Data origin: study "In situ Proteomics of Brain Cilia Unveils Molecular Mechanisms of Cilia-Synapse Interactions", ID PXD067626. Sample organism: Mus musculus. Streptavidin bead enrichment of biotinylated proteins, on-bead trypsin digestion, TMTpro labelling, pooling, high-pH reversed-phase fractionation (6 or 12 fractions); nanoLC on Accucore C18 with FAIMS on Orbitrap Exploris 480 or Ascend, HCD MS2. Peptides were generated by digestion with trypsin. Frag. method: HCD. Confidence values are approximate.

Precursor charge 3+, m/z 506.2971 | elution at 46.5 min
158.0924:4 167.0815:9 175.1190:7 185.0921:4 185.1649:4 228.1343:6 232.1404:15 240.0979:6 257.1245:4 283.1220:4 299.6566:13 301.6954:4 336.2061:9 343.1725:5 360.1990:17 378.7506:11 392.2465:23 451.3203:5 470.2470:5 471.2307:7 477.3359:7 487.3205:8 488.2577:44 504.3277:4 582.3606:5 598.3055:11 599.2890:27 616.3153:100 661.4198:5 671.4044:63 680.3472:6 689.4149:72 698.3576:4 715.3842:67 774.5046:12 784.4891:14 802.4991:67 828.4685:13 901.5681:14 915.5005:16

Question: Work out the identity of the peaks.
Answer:
175.12,y1 +R
232.14,y2 +G
360.20,y3 +Q
488.26,y4 +Q
616.32,y5 +Q
715.38,y6 +V
828.47,y7 +L
915.50,y8 +S
392.25,b1 +[TMTpro]-S
689.41,b4 +LPS
802.50,b5 +L
901.57,b6 +V
158.09,y1-NH3
343.17,y3-NH3
470.25,y4-H2O
471.23,y4-NH3
599.29,y5-NH3
698.36,y6-NH3
487.32,b2-H2O
671.40,b4-H2O
784.49,b5-H2O
477.34,a2
661.42,a4
774.50,a5
167.08,int PS-H2O
185.09,int PS
228.13,int VQ
257.12,int QQ

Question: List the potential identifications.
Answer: [TMTpro]-SLPSLVQQQGR
Certainty: 0.99

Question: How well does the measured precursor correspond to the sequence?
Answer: The error is +0.1 ppm relative to the theoretical m/z of 506.2971.

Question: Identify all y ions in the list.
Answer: y1, y2, y3, y4, y5, y6, y7 and y8.